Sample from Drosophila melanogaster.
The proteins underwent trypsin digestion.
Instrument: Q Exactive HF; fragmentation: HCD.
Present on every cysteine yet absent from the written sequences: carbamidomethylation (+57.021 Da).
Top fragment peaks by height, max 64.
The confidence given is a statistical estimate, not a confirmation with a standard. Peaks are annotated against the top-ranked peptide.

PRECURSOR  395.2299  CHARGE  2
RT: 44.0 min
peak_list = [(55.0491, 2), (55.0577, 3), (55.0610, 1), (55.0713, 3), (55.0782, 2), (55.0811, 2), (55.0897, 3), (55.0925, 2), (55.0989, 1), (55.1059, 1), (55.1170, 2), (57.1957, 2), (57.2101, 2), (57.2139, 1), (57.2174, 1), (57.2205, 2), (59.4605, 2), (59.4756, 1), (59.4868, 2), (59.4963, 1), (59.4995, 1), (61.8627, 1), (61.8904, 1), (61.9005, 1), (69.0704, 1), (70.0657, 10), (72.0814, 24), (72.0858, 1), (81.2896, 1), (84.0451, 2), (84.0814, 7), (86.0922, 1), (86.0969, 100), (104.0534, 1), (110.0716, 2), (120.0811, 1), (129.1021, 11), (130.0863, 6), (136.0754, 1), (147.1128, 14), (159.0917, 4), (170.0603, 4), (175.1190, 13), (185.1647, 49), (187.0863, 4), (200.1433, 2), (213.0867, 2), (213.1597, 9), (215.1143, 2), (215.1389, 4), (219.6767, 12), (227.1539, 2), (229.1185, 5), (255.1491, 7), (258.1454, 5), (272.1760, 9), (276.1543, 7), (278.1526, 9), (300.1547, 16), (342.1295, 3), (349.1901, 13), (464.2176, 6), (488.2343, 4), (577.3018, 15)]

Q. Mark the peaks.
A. {"147.1128": "y1", "278.1526": "y2", "349.1901": "y3", "464.2176": "y4", "577.3018": "y5", "213.1597": "b2", "129.1021": "y1-H2O", "130.0863": "y1-NH3", "185.1647": "a2", "229.1185": "LD internal", "300.1547": "LDA internal", "72.0814": "immonium V", "84.0814": "immonium K-NH3", "86.0969": "immonium L/I", "104.0534": "immonium M"}

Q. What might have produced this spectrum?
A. {"LVLDAMK": "98%"}

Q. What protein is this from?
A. Probable cytochrome P450 9f2 (Cyp9f2, Q9VG82), residues 260 to 266 (shared; other genes: 1).

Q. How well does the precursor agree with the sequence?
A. The error is -1.7 ppm relative to the theoretical m/z of 395.2306.